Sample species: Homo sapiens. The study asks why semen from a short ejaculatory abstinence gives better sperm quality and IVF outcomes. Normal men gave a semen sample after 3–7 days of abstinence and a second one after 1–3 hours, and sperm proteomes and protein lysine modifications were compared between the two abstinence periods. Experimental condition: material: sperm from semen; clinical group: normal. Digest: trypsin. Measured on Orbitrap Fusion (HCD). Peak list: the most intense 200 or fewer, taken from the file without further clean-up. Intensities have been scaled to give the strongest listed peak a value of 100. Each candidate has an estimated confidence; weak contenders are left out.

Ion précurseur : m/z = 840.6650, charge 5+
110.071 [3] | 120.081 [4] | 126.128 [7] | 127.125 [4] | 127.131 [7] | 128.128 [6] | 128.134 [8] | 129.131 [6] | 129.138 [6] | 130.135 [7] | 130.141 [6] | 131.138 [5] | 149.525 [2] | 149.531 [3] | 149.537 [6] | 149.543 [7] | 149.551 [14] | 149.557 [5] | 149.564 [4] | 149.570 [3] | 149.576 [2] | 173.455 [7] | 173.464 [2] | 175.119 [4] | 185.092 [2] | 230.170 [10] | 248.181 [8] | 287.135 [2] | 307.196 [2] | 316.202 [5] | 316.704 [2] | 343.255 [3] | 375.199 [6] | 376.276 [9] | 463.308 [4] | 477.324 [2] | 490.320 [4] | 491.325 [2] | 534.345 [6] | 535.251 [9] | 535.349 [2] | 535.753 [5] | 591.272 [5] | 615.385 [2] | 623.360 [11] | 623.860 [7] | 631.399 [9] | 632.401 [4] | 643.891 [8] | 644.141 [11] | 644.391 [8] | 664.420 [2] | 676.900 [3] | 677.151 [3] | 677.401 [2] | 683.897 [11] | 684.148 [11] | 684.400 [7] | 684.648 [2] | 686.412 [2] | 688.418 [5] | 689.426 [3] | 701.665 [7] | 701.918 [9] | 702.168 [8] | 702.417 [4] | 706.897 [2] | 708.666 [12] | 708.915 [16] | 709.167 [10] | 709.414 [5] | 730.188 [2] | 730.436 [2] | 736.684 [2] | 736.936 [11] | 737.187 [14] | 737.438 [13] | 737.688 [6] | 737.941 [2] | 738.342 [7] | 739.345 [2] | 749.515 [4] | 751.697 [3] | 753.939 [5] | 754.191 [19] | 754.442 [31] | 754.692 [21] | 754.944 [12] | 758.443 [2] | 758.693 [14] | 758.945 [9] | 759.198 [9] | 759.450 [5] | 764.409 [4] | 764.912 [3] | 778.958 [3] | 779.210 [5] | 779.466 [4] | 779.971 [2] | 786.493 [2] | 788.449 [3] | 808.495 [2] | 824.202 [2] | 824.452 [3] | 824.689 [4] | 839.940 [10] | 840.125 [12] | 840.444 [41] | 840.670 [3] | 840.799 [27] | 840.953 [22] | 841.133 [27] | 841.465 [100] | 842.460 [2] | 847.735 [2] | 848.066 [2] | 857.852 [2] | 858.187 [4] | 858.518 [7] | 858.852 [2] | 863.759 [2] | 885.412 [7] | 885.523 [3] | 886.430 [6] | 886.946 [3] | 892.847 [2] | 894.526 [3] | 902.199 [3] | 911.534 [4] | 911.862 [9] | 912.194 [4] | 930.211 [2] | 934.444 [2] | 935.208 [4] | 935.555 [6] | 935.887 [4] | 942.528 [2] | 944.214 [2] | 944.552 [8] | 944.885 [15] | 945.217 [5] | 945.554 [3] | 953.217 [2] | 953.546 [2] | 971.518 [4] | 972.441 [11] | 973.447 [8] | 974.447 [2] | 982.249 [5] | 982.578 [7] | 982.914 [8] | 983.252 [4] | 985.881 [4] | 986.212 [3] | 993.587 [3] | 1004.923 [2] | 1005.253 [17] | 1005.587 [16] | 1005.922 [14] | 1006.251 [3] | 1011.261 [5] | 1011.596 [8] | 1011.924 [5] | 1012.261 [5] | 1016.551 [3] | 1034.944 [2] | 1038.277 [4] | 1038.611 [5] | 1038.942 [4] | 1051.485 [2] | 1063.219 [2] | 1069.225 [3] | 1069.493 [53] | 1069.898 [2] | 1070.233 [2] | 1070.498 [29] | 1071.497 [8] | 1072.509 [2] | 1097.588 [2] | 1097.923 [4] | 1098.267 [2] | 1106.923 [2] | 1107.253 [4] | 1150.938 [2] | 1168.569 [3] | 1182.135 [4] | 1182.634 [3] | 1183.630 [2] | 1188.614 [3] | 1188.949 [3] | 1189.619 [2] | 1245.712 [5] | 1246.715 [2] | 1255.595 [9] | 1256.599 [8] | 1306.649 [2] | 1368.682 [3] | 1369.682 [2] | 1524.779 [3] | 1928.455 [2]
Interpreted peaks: imm. F (120.081), reporter (126.128), reporter (127.125), reporter (127.131), reporter (128.128), reporter (128.134), reporter (129.131), reporter (129.138), reporter (130.135), reporter (130.141), reporter (131.138), y_1 (175.119), whole tag (230.170), y_2-NH3 (287.135), b_1 (343.255), y_3 (375.199), y_9++ (535.251), y_9++ iso1 (535.753), y_5 (591.272), b_7++ (623.360), b_7++ iso1 (623.860), y_6 (738.342), y_6 iso1 (739.345), precursor^5 (840.670), b_15+++ (858.187), b_15+++ iso1 (858.518), b_15+++ iso2 (858.852), y_7 (885.412), b_16+++ (911.534), b_16+++ iso1 (911.862), b_16+++ iso2 (912.194), b_17+++ (944.552), b_17+++ iso1 (944.885), b_17+++ iso2 (945.217), b_17+++ iso3 (945.554), y_8 (972.441), y_8 iso1 (973.447), y_8 iso2 (974.447), b_18+++ (982.249), b_18+++ iso1 (982.578), b_18+++ iso2 (982.914), b_18+++ iso3 (983.252), b_19+++ (1011.261), b_19+++ iso1 (1011.596), b_19+++ iso2 (1011.924), b_19+++ iso3 (1012.261), y_9-H2O (1051.485), y_9 (1069.493), y_9 iso1 (1070.498), y_9 iso2 (1071.497), y_9 iso3 (1072.509), y_10 (1168.569), b_7 (1245.712), b_7 iso1 (1246.715), y_11 (1255.595), y_11 iso1 (1256.599), y_12 (1368.682), y_12 iso1 (1369.682)
Assignment: (tmt)-LK(tmt)ETAEN(deam)SLK(tmt)K(tmt)PVTDC(cam)VISVPSFFTDAER
Posterior probability: 95%
Alternative assignments: none found
Modifications: a TMT 6/10/11-plex tag on the N-terminus, a TMT 6/10/11-plex tag on K2, deamidation on N7, a TMT 6/10/11-plex tag on K10, a TMT 6/10/11-plex tag on K11 and carbamidomethylation on C16 | Elemental formula: C176[13C]16H312N40[15N]4O57S | Theoretical neutral mass: 4198.3007 Da | Error: -2.9 ppm | Share of listed intensity explained: 30% | Backbone bonds with an ion: 14 of 28 | Protein match: Heat shock protein 105 kDa (HSPH1, Q92598) | Taxon: Homo sapiens | Measured neutral mass: 4198.289 Da | Residues whose order the peaks leave open: K2-N7, S8-D15, T25-D26, A27-E28